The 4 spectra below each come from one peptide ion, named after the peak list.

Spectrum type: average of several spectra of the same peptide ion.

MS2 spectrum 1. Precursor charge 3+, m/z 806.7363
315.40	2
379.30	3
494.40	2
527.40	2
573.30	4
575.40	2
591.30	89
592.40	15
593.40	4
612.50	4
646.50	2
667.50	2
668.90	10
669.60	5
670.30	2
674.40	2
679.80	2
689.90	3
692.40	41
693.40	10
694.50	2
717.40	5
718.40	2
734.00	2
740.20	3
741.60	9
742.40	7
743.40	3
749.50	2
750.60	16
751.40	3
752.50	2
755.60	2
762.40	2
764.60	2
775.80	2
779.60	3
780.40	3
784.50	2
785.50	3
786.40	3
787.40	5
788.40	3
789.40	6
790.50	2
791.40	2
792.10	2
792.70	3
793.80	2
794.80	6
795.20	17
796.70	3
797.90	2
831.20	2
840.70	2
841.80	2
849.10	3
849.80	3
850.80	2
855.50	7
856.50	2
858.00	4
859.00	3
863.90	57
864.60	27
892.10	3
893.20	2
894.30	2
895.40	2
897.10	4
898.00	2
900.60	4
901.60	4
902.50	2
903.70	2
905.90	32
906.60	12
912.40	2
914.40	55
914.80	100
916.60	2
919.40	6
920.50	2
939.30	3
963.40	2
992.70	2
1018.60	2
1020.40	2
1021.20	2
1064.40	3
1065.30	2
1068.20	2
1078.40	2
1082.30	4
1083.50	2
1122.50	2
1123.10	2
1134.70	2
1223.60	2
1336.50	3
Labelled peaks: 379.30 (y3), 591.30 (y5), 692.40 (y6), 919.40 (y8), 717.40 (b6), 864.60 (b7), 1223.60 (b10), 612.50 (b10++), 668.90 (b11++), 750.60 (b12++), 863.90 (b14++), 914.80 (b15++), 573.30 (y5-H2O), 787.40 (y7-H2O), 741.60 (b12-H2O++), 905.90 (b15-H2O++ or b15-NH3++), 592.40 (y5 M+1), 693.40 (y6 M+1), 718.40 (b6 M+1), 920.50 (y8 M+1)
Peptide matches:
1) HQQPLLFMDLLYNLTPDGM[+15.9949]R 0.99
Modifications: oxidation on M19
Source protein: Cytochrome P450 4F1 (Cyp4f1, P33274)
Residues: 236-255

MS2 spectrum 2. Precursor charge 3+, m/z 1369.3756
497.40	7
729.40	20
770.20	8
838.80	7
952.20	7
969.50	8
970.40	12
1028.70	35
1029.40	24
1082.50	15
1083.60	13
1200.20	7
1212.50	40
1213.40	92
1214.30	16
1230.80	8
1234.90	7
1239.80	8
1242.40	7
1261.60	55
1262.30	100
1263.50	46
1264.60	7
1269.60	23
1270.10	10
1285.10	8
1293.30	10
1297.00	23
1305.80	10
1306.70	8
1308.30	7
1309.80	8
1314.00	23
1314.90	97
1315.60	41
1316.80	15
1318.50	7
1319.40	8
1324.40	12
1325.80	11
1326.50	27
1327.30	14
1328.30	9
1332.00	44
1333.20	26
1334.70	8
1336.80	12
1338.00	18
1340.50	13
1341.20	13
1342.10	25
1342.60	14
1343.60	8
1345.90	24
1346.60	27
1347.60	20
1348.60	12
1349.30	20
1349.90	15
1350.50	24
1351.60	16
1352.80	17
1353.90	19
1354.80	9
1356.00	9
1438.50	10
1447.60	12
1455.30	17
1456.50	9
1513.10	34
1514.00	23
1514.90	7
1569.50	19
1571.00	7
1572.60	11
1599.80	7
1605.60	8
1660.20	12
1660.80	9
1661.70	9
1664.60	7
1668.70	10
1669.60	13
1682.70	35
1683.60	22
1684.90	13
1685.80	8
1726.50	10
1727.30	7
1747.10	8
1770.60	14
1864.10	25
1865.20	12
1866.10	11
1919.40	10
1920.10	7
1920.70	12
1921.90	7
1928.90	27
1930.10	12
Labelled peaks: 729.40 (y6), 970.40 (y8), 1028.70 (y17++), 1212.50 (y21++), 1269.60 (y22++), 1447.60 (y25++), 1513.10 (y26++), 1668.70 (y29++), 1726.50 (y30++), 1864.10 (y33++), 1928.90 (y34++), 770.20 (b7), 1213.40 (b11), 1342.60 (b12), 1682.70 (b15), 1262.30 (b23++), 952.20 (b9-NH3), 1324.40 (b12-H2O), 1664.60 (b15-H2O), 969.50 (b18++ or b9), 1082.50 (b10 or y9-NH3), 1326.50 (b24++ or y23++), 1438.50 (b13-NH3 or y25-H2O++), 1569.50 (y27++ or b14), 1214.30 (b11 M+1), 1343.60 (b12 M+1), 1683.60 (b15 M+1)
Peptide matches:
1) HLEGMSDQAIMELNLPTGIPIVYELNQELKPTKPMR 0.99
Modifications: none
Source protein: Phosphoglycerate mutase 2 (Pgam2, P16290)
Residues: 196-231

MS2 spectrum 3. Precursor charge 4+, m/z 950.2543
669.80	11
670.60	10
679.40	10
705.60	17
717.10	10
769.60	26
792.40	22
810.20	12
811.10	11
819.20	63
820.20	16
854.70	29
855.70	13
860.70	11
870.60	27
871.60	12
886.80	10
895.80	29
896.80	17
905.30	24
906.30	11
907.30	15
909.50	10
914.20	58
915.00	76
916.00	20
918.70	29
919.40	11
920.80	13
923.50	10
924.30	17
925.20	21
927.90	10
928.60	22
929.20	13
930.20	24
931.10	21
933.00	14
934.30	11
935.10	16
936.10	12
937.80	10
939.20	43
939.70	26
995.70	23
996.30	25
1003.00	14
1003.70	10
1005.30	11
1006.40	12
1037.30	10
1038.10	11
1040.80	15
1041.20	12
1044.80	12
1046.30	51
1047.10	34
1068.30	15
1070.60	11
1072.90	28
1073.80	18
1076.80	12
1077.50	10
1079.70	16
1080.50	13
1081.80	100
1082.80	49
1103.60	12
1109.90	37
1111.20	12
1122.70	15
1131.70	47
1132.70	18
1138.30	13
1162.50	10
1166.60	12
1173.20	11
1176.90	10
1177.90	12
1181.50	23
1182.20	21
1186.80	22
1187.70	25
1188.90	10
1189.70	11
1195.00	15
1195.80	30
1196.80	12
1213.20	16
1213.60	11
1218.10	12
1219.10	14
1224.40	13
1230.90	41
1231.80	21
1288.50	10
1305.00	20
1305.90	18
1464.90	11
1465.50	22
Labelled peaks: 679.40 (y6), 792.40 (y7), 1076.80 (y10), 1189.70 (y11), 939.20 (y18++), 995.70 (y19++), 1046.30 (y20++), 1081.80 (y21++), 1230.90 (y24++), 1464.90 (y28++), 1109.90 (y32+++), 870.60 (b8), 819.20 (b15++), 854.70 (b16++), 1005.30 (b19++), 769.60 (b7 or b14++), 1040.80 (b20++ or b30+++), 871.60 (b8 M+1)
Peptide matches:
1) KQSKPVTTPEEIAQVATISANGDKDIGNIISDAMKK 0.99
Modifications: none
Source protein: 60 kDa heat shock protein, mitochondrial (Hspd1, P63039)
Residues: 157-192

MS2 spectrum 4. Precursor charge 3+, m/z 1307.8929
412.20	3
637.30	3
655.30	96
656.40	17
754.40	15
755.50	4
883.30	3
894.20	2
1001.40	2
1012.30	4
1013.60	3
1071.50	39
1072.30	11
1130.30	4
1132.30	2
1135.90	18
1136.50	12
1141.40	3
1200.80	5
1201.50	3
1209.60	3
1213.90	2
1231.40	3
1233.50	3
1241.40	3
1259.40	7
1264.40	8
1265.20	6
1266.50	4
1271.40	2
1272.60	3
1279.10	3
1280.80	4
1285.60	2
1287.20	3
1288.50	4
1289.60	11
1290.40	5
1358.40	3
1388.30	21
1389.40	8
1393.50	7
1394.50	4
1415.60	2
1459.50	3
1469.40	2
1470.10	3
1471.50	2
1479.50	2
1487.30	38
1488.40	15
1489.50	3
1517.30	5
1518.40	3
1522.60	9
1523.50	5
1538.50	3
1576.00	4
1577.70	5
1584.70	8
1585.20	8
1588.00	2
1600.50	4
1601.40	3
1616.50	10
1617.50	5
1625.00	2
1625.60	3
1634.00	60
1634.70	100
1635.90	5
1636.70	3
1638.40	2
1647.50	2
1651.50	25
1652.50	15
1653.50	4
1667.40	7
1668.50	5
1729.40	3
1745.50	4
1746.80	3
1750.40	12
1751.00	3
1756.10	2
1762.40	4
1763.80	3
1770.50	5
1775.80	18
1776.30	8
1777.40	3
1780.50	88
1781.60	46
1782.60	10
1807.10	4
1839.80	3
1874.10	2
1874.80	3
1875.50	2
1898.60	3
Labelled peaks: 655.30 (y6), 754.40 (y7), 883.30 (y8), 1012.30 (y9), 1141.40 (y10), 1071.50 (y18++), 1135.90 (y19++), 1750.40 (y29++), 1264.40 (b11), 1393.50 (b12), 1522.60 (b13), 1651.50 (b14), 1780.50 (b15), 1584.70 (b26++), 1634.00 (b27++), 1775.80 (b30++), 1839.80 (b31++), 637.30 (y6-H2O), 656.40 (y6 M+1), 755.50 (y7 M+1), 1394.50 (b12 M+1), 1523.50 (b13 M+1), 1652.50 (b14 M+1), 1781.60 (b15 M+1)
Peptide matches:
1) LPVLPPMEEEEEEEEPEEEEEEEEEEVPGEQPK 0.99
Modifications: none

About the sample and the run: Sample source (organism): Rattus norvegicus. Acquired with CID fragmentation. The fragment scans are low resolution (about ±0.5 m/z).